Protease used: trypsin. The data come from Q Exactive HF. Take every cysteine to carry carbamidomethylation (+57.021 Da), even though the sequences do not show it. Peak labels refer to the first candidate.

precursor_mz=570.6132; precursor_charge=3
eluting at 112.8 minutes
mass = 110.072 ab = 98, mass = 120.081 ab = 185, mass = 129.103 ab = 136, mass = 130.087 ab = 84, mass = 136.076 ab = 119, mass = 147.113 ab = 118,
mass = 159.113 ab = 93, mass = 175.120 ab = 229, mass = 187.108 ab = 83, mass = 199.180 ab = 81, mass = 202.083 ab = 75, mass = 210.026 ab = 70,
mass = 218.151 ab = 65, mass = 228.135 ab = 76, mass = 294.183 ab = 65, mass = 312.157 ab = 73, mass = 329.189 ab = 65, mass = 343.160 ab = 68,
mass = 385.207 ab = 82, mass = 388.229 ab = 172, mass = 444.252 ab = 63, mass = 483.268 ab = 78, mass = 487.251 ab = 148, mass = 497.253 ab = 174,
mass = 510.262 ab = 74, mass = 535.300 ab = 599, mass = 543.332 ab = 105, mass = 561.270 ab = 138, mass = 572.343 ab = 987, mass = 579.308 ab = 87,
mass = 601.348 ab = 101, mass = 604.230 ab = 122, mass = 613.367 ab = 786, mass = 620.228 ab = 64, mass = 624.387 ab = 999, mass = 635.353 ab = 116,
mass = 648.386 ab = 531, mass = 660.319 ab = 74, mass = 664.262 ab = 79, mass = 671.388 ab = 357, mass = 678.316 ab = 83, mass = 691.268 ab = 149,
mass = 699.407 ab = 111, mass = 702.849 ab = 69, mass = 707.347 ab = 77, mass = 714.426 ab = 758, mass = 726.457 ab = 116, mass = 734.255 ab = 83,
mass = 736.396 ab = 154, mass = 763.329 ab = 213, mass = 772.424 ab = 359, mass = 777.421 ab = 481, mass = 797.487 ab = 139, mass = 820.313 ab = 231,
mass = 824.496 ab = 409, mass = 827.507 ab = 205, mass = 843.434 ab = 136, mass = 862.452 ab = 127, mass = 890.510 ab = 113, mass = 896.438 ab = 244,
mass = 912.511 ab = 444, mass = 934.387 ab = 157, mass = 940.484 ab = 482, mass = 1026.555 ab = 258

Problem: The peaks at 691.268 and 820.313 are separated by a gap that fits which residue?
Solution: The two peaks differ by 129.045; this matches glutamate (E), residue mass 129.043.

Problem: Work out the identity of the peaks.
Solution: [(175.120, "y1 +R"), (388.229, "y3 +VN"), (535.300, "y4 +F"), (648.386, "y5 +L"), (777.421, "y6 +E"), (890.510, "y7 +I"), (620.228, "b5"), (691.268, "b6 +A"), (820.313, "b7 +E"), (120.081, "imm F")]

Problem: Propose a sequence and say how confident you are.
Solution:
1. SDECKAEIELFVNR [0.99]

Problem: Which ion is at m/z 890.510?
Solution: The identity of the m/z 890.510 peak is y7: the last 7 residues (IELFVNR), charge 1+.

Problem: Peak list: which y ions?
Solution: y1, y3, y4, y5, y6 and y7.

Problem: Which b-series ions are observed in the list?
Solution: b5, b6 and b7.